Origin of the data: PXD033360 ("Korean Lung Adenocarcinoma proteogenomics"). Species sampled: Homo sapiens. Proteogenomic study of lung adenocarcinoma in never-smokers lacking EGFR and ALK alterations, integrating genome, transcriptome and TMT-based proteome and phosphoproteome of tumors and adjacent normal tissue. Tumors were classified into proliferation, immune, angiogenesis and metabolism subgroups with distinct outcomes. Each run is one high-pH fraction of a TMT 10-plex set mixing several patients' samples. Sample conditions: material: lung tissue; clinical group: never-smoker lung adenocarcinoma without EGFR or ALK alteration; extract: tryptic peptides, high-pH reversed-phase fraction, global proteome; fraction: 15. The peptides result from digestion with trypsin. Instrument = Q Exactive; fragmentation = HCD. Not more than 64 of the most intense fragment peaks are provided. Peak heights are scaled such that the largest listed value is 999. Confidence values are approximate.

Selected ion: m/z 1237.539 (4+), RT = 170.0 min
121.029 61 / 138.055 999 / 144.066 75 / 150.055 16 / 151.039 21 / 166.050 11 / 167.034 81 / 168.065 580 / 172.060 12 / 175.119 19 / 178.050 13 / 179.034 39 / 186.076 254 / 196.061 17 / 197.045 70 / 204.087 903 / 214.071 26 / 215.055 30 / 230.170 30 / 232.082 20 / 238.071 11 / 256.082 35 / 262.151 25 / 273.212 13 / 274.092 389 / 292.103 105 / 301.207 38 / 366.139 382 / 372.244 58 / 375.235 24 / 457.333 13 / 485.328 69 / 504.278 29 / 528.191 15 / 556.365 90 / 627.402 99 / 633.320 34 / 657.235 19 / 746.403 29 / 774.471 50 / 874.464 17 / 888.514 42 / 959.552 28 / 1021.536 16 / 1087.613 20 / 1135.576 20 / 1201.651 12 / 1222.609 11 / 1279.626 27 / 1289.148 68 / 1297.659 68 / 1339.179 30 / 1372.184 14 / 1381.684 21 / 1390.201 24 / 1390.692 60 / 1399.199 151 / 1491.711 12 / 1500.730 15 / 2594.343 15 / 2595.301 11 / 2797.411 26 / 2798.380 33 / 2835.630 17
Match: [TMT6plex]-AALAAFNAQNNGSNFQLEEISR carrying about 2353 Da of N-glycan of unsettled composition
Conf.: 90%
Fragment assignments:
ox HexNAc fragment	138.055
ox HexNAc	204.087
ox HexNAc-2H2O	168.065
ox HexHexNAc	366.139
ox HexNAc-H2O	186.076
Y1++	1399.199
b5	627.402
b4	556.365
ox HexNAc fragment	144.066
b3	485.328
b2	372.244
b6	774.471
b7	888.514
b1	301.207
y5	633.320
whole tag	230.170
y4	504.278
y6	746.403
b8	959.552
y11	1279.626
Y1	2797.411
y2	262.151
y3	375.235
b9	1087.613
y9	1135.576
y1	175.119
y7	874.464
y8	1021.536
Y2++	1500.730
ox Hex2HexNAc	528.191
a1	273.212
a3	457.333
b10	1201.651
y10	1222.609